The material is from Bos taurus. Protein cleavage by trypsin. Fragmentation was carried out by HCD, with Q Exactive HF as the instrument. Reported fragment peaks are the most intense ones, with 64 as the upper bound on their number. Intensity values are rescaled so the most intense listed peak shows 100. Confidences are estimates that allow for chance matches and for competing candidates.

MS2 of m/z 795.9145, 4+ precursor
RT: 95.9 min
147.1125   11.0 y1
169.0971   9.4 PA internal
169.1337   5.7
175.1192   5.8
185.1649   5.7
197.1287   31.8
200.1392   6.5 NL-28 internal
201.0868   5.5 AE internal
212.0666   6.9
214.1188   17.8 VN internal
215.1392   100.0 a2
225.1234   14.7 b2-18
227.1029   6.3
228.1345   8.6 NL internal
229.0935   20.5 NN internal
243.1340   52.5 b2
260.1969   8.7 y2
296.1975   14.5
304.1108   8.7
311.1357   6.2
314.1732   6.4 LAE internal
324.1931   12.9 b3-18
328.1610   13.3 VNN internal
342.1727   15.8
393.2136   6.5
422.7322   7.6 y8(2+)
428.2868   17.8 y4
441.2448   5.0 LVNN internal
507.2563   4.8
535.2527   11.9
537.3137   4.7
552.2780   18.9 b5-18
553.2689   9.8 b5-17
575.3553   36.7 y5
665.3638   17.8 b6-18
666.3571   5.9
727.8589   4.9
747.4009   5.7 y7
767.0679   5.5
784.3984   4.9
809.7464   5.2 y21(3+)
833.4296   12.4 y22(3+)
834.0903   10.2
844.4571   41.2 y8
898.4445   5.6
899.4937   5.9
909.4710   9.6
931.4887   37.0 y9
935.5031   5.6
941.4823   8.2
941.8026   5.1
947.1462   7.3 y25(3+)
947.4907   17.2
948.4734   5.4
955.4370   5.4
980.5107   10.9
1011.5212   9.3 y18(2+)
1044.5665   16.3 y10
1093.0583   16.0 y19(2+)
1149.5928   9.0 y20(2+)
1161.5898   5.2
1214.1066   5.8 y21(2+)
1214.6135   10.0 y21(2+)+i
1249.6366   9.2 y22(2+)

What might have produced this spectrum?
  ELVNNLAEIYGQIEREHQISPGDFPALK	0.98

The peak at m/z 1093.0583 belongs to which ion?
The ion y19(2+) gives the peak at m/z 1093.0583; it corresponds to the last 19 residues (YGQIEREHQISPGDFPALK), charge 2+.

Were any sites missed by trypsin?
Missed sites: 1, after R15.

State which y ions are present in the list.
y1, y2, y4, y5, y7, y8, y9, y10, y18, y19, y20, y21, y22 and y25.